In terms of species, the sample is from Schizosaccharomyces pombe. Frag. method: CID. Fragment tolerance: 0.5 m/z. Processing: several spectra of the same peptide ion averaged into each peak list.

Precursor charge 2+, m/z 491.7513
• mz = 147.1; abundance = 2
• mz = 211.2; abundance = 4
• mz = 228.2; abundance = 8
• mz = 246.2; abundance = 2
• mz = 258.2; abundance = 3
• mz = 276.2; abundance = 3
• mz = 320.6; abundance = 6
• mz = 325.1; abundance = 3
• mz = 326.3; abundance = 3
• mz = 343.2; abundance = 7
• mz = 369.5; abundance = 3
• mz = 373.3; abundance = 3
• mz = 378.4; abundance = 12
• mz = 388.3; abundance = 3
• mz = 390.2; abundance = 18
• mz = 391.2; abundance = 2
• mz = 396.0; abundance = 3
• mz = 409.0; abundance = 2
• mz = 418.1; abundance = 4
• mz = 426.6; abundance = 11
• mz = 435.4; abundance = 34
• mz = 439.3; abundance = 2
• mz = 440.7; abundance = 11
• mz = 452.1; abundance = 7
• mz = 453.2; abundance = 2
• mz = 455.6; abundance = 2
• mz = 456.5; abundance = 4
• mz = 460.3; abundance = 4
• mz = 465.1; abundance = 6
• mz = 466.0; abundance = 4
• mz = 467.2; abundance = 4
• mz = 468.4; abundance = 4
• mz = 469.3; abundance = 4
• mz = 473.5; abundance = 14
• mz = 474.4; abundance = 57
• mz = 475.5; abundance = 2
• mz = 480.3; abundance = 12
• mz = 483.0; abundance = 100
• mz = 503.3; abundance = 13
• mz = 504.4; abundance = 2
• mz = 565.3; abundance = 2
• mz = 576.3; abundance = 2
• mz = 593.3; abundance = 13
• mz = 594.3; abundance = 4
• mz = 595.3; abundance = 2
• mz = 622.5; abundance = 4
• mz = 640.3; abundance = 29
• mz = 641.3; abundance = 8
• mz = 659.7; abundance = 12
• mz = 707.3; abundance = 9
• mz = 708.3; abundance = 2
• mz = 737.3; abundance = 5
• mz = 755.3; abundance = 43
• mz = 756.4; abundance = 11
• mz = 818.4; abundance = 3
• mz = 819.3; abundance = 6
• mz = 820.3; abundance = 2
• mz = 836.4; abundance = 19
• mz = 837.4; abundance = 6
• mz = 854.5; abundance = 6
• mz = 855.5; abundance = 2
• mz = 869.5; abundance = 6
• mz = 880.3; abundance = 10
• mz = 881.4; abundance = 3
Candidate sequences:
1. LNDHLNEK | very high
Mods: none
Chemical formula: C41H67N13O15
Calculated mass: 981.4880 Da
Matched intensity: 65%
Cleavages seen: 7 of 7
Species: Schizosaccharomyces pombe
Residues whose order the peaks leave open: none
Peaks accounted for:
- 147.1: y1
- 211.2: b2-NH3
- 228.2: b2
- 258.2: y2-H2O
- 276.2: y2
- 325.1: b3-H2O
- 343.2: b3
- 378.4: y6++
- 390.2: y3
- 391.2: y3 isotope
- 435.4: y7++
- 480.3: b4
- 483.0: precursor-H2O++
- 503.3: y4
- 504.4: y4 isotope
- 576.3: b5-NH3
- 593.3: b5
- 594.3: b5 isotope
- 640.3: y5
- 641.3: y5 isotope
- 707.3: b6
- 708.3: b6 isotope
- 737.3: y6-H2O
- 755.3: y6
- 756.4: y6 isotope
- 818.4: b7-H2O
- 819.3: b7-NH3
- 820.3: b7-NH3 isotope
- 836.4: b7
- 837.4: b7 isotope
- 869.5: y7